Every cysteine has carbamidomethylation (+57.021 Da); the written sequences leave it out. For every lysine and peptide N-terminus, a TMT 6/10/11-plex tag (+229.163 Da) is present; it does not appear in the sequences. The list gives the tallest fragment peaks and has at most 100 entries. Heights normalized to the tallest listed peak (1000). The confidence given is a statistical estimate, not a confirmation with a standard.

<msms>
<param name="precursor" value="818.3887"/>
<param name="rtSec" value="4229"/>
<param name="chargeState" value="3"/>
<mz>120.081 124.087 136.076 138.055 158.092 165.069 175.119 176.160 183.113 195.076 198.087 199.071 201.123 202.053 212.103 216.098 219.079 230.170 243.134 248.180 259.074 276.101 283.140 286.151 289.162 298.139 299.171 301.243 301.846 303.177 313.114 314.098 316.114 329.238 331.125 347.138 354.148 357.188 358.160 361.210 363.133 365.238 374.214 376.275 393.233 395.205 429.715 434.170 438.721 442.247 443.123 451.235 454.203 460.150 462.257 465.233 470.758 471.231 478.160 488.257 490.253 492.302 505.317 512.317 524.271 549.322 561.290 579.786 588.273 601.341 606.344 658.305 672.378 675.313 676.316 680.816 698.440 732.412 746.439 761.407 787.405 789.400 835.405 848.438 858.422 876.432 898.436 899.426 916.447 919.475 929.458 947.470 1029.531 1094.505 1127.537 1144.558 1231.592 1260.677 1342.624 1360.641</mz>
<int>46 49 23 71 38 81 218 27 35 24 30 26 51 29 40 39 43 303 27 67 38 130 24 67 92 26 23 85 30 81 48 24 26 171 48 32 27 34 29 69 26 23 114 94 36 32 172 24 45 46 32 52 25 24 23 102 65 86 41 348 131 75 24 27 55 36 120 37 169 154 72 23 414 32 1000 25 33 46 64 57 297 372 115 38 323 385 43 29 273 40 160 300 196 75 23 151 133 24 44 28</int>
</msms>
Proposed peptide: MEADISAM(ox)QSDLEDAINAQR
Conf.: 0.99
Other candidates: nothing close
Monoisotopic mass: 2452.1413 Da; Intensity explained: 72%; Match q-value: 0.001; From protein: Paramyosin (A0A286QYA2); Precursor neutral mass: 2452.144 Da; Order not shown by the fragments: none
Fragment assignments: 676.316 -> b(4), 672.378 -> y(6), 876.432 -> b(6), 789.400 -> b(5), 488.257 -> y(4), 858.422 -> b(6)-18, 230.170 -> tag ion, 947.470 -> b(7), 787.405 -> y(7), 916.447 -> y(8), 175.119 -> y(1), 1029.531 -> y(9), 929.458 -> b(7)-18, 601.341 -> y(5), 1144.558 -> y(10), 1231.592 -> y(11), 490.253 -> b(2), 276.101 -> internal-M(ox)Q, 561.290 -> b(3), 374.214 -> y(3), 471.231 -> y(4)-17, 303.177 -> y(2), 1094.505 -> b(8), 361.210 -> b(1), 286.151 -> y(2)-17, 761.407 -> a(5), 201.123 -> internal-IS, 313.114 -> internal-QSD-18, 331.125 -> internal-QSD, 1342.624 -> y(12)-17, 219.079 -> internal-AM(ox), 898.436 -> y(8)-18, 478.160 -> internal-M(ox)QSD, 919.475 -> a(7), 216.098 -> internal-QS, 848.438 -> a(6), 158.092 -> y(1)-17, 183.113 -> internal-IS-18, 357.188 -> y(3)-17, 347.138 -> internal-AM(ox)Q, 198.087 -> internal-QS-18, 358.160 -> internal-DLE, 899.426 -> y(8)-17, 243.134 -> internal-LE, 363.133 -> internal-M(ox)QS, 316.114 -> internal-EAD, 434.170 -> internal-SAM(ox)Q, 462.257 -> a(2), 658.305 -> b(4)-18, 299.171 -> internal-AIN, 1127.537 -> y(10)-17

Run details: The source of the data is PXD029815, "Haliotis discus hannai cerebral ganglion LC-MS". The sample was prepared from Haliotis discus hannai. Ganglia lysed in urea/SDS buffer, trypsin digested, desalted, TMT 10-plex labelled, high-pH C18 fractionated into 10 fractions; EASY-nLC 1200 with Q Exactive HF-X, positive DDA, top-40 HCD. Experimental condition: run type: fraction series; material: cerebral ganglion; time of day: 00:00 (group D) and 12:00 (group L) mixed in TMT set. Cleaved with trypsin. Fragmentation: HCD.